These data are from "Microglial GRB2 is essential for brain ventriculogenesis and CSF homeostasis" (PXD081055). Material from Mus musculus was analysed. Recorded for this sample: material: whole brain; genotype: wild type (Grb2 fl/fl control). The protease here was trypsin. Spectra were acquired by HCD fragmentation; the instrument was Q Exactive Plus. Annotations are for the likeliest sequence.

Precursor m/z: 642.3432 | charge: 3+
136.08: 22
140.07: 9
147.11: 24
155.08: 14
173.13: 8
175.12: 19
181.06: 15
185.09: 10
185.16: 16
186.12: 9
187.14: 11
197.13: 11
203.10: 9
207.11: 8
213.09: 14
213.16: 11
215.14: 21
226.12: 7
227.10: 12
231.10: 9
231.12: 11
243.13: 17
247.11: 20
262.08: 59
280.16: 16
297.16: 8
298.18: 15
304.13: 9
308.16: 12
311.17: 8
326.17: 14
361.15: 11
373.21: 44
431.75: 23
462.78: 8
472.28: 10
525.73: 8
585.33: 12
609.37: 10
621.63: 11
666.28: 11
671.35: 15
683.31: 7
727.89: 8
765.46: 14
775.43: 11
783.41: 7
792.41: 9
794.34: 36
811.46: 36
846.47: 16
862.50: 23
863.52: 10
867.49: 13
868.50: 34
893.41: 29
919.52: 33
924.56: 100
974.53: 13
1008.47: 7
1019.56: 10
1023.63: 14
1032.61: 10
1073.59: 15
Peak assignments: 147.11: y1 +K | 173.13: y3++ +VV | 765.46: y7 | 862.50: y8 +P | 431.75: y8++ | 919.52: y9 +G | 1032.61: y10 +L | 226.12: b3 +GAP | 666.28: b7 | 794.34: b8 +Q | 893.41: b9 +V | 311.17: int. GPGV | 136.08: immonium Y
Call: GAPHTSDQVLGPGVTYVVK, high
Elemental formula: C86H137N23O27
Calculated monoisotopic mass: 1924.0054 Da
From protein: SHC-transforming protein 3 (Shc3, Q61120)
Observed mass: 1924.008 Da
Order not shown by the fragments: G1-P3, H4-D7, G13-Y16